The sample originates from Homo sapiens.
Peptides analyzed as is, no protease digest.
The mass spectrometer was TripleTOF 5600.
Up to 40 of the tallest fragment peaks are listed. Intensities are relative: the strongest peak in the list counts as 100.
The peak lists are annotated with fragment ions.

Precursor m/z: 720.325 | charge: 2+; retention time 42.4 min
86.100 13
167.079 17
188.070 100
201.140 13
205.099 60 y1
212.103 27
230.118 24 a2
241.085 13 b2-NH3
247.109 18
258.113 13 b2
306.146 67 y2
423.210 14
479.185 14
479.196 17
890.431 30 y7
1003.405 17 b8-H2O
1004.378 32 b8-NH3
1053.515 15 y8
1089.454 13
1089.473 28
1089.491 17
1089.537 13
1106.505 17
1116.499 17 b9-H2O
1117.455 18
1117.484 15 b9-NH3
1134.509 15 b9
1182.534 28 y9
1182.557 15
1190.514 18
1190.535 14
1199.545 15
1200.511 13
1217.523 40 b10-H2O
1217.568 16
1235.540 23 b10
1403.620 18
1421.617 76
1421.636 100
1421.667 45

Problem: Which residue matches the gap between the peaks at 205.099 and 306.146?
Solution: Spacing 101.047 -> threonine (T), residue mass 101.048.

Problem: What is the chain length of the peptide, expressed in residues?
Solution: 11 residues in total.

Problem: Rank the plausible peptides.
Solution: QEEYEREGITW [99%]

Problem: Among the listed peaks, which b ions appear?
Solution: b2, b9 and b10.

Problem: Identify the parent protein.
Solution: Unconventional myosin-Ig (MYO1G, B0I1T2), residues 432 to 442.

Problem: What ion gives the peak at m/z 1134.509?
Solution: Assignment for m/z 1134.509: b9, i.e. the first 9 residues (QEEYEREGI), charge 1+.